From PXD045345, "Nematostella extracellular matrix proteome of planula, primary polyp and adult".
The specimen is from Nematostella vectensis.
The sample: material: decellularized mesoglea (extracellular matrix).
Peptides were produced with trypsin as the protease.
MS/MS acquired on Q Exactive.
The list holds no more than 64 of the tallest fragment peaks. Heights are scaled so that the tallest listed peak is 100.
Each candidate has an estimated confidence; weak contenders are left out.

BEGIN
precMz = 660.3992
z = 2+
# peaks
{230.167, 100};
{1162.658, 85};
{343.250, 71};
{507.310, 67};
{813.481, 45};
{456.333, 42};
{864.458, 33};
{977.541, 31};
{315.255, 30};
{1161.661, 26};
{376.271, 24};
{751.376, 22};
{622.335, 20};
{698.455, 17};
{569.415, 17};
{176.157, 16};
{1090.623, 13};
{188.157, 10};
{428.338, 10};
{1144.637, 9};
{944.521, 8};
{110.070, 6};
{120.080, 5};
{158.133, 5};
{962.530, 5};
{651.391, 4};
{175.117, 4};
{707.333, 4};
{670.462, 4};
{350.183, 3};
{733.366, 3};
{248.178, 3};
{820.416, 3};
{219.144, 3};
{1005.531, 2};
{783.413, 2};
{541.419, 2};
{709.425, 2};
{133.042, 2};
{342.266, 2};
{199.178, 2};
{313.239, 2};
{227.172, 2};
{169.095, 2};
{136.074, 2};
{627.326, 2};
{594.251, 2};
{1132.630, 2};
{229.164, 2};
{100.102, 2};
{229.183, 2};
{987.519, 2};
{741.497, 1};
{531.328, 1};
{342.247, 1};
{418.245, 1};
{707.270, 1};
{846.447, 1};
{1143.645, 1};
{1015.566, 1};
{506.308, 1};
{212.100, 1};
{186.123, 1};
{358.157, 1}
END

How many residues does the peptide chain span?
Length: 7 residues.

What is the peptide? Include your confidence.
(tmt)-LILEDMK(tmt)
Est. probability: 0.99

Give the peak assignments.
| m/z | ion |
|---|---|
| 199.18 | int IL-CO |
| 227.17 | int IL |
| 230.17 | tag ion |
| 315.26 | a1 |
| 343.25 | b1 |
| 358.16 | int LED |
| 376.27 | y1 |
| 428.34 | a2 |
| 456.33 | b2 |
| 507.31 | y2 |
| 541.42 | a3 |
| 569.42 | b3 |
| 622.34 | y3 |
| 651.39 | prec-H2O²⁺ |
| 670.46 | a4 |
| 698.46 | b4 |
| 733.37 | y4-H2O |
| 751.38 | y4 |
| 813.48 | b5 |
| 846.45 | y5-H2O |
| 864.46 | y5 |
| 944.52 | b6 |
| 977.54 | y6 |